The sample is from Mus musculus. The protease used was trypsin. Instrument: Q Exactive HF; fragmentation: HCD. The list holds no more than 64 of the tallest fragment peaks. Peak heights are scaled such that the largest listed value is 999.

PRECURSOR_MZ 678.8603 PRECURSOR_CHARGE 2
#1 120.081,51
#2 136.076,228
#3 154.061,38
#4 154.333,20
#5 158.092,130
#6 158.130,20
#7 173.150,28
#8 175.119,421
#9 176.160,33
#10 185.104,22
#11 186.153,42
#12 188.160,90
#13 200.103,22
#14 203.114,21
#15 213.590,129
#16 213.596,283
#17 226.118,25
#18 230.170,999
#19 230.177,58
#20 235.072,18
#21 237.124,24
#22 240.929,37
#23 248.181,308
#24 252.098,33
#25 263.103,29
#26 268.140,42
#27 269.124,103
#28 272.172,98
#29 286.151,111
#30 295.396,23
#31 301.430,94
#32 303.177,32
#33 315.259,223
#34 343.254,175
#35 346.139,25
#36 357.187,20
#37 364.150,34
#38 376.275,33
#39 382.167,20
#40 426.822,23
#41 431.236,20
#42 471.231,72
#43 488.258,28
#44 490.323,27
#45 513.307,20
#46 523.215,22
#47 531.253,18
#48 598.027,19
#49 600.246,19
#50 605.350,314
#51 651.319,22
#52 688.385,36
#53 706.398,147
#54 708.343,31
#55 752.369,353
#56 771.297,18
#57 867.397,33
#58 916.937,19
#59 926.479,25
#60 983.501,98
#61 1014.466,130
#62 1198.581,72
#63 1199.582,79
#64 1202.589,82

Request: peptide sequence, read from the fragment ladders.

The 2+ precursor at m/z 678.8603 corresponds to a neutral mass of 1355.706 Da.

Reading from the C-terminal end, the y series starts at water plus a proton (19.018):
y1 175.119: +156.101 = R
y2 303.177: +128.058 = Q
y? 431.236: +128.059 = perhaps Q, or A + G (order unknown)
y? 488.258: +57.022 = G
y? 651.319: +163.061 = Y
y? 752.369: +101.050 = T
y? 867.397: +115.028 = D
y? 1014.466: +147.069 = F
From: last y ion; to: whole peptide (MH+); difference: 342.25 = L/I with the terminal +229.16

b ladder as read from the N-terminus, with a proton (1.007) as the base:
b1 343.254: +342.247 = L/I with the terminal +229.16
b2 490.323: +147.069 = F
b3 605.350: +115.027 = D
b4 706.398: +101.048 = T
b6 926.479: +220.081 = perhaps G + Y (order unknown)
b7 983.501: +57.022 = G
Last b ion to whole peptide (MH+, less water): 355.20 = a gap of unknown composition

b 983.501 plus y 303.177 differs from the neutral mass plus two protons by 71.04 = A

Sequence matched: (tmt)-IFDTYGGAQR (theoretical mass 1355.704 Da). These steps cannot tell L from I.

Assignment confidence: confident
Annotated peaks:
| m/z | ion |
|---|---|
| 120.081 | immonium F |
| 136.076 | immonium Y |
| 158.092 | y1-NH3 |
| 175.119 | y1 |
| 200.103 | int AQ |
| 230.170 | whole tag |
| 263.103 | int FD |
| 286.151 | y2-NH3 |
| 303.177 | y2 |
| 315.259 | a1 |
| 343.254 | b1 |
| 346.139 | int FDT-H2O |
| 357.187 | y3-NH3 |
| 364.150 | int FDT |
| 431.236 | y4 |
| 471.231 | y5-NH3 |
| 488.258 | y5 |
| 490.323 | b2 |
| 605.350 | b3 |
| 651.319 | y6 |
| 688.385 | b4-H2O |
| 706.398 | b4 |
| 752.369 | y7 |
| 867.397 | y8 |
| 926.479 | b6 |
| 983.501 | b7 |
| 1014.466 | y9 |